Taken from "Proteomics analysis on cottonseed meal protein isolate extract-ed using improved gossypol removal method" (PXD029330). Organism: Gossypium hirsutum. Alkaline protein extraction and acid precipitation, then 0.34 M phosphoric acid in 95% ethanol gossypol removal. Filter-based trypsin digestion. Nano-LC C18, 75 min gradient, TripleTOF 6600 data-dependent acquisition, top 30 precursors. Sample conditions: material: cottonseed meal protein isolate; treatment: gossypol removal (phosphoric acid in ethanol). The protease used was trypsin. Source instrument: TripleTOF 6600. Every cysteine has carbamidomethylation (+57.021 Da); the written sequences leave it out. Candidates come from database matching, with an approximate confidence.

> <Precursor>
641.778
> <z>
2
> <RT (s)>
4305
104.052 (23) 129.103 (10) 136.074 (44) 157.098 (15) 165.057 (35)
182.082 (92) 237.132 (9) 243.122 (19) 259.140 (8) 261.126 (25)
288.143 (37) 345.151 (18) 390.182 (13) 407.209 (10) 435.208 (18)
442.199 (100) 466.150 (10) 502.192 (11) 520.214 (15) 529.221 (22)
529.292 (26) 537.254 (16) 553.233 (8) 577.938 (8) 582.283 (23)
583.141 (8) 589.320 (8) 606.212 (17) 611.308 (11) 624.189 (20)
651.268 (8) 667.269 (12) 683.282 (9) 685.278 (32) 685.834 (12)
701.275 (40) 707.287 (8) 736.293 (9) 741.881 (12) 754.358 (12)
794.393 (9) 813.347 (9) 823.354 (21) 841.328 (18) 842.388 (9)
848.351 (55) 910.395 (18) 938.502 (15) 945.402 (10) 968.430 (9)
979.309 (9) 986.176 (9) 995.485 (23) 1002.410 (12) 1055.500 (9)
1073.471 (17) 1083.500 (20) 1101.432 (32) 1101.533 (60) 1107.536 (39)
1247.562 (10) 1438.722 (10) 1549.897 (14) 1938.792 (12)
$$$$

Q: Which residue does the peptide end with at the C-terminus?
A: Tyrosine [Y].

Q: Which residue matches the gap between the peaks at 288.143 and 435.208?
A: The spacing comes out at 147.065. That corresponds to phenylalanine (F), residue mass 147.068.

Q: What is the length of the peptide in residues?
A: Length: 11 residues.

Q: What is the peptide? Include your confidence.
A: GVMFFGDSPYY - 0.99

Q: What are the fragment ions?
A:
104.052,M immonium
129.103,a2
136.074,Y immonium
157.098,b2
182.082,y1
261.126,int(PY)
288.143,b3
345.151,y2
435.208,b4
442.199,y3
529.221,y4
582.283,b5
701.275,y6
823.354,b8-H2O
848.351,y7

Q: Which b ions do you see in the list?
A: b2, b3, b4 and b5.